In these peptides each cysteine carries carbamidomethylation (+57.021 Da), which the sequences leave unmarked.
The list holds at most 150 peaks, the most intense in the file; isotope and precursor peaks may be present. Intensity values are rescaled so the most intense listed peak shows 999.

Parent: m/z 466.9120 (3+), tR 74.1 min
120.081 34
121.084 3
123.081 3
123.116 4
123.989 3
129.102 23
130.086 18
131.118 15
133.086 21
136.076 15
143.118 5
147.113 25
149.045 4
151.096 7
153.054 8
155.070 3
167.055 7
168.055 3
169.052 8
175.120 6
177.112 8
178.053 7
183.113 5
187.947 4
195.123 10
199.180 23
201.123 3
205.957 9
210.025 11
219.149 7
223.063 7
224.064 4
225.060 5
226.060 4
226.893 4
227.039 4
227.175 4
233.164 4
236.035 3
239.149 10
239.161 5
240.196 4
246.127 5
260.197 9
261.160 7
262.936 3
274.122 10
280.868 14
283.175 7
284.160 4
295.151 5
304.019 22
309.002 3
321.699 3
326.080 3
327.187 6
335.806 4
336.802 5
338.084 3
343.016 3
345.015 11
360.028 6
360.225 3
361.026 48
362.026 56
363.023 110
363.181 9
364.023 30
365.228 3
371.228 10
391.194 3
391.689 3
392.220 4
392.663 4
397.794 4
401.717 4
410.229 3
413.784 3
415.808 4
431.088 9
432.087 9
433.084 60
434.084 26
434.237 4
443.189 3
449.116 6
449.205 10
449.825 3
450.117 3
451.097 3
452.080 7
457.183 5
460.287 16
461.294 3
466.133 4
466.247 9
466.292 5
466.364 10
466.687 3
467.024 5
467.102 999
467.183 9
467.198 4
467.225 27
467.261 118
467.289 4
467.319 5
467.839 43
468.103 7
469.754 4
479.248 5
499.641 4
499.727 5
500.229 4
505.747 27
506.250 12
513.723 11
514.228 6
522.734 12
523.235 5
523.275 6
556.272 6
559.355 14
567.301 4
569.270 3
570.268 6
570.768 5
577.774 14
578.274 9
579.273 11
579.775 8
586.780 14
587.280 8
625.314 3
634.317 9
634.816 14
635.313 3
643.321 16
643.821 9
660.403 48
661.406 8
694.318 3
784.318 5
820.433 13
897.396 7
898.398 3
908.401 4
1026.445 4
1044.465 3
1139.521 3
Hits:
1) ILFVVDGLDELK + a calcium ion in place of two protons (+37.947 Da) (site open): 40%
Ions assigned: 120.08 imm. F, 121.08 imm. F isotope, 129.10 y1-18, 130.09 y1-17, 147.11 y1, 195.12 y3^2+, 199.18 a2, 227.18 b2, 260.20 y2, 371.23 y3-18, 577.77 y10-18^2+, 578.27 y10-18^2+ isotope, 586.78 y10^2+, 587.28 y10^2+ isotope, 634.32 y11-18^2+, 634.82 y11-18^2+ isotope, 635.31 y11-18^2+ 2nd isotope, 643.32 y11^2+, 643.82 y11^2+ isotope, 908.40 y8-18, 1139.52 b10

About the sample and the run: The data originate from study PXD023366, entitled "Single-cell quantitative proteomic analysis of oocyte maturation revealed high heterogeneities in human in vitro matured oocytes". Sample species: Homo sapiens. Proteins were subjected to digestion with trypsin. Spectra from Q Exactive HF, fragmentation method HCD.